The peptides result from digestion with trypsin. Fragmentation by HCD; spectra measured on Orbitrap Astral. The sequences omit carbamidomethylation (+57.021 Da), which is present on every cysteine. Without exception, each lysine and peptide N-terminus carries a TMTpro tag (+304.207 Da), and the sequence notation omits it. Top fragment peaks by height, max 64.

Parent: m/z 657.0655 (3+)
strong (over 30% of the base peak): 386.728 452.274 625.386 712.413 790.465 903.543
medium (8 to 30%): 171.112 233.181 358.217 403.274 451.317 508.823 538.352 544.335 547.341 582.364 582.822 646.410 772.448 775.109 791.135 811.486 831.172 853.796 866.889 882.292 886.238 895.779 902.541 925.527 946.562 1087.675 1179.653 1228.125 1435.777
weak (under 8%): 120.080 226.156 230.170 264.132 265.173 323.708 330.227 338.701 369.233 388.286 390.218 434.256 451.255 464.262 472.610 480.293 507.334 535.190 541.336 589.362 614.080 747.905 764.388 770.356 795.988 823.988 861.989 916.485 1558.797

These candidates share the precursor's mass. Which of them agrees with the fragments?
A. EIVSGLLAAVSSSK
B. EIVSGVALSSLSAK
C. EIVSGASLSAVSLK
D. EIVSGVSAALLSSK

A; EIVSGLLAAVSSSK. Matched b and y ions stand at 11 for A, 5 for B, 5 for C and 7 for D.

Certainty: secure
Peaks accounted for: b5 = 790.465 | b6 = 903.543 | y3 = 625.386 | y4 = 712.413 | y1 = 451.317 | y2 = 538.352 | b3 = 646.410 | b2 = 547.341 | b5-H2O = 772.448 | b8 = 1087.675 | y5 = 811.486 | b1 = 434.256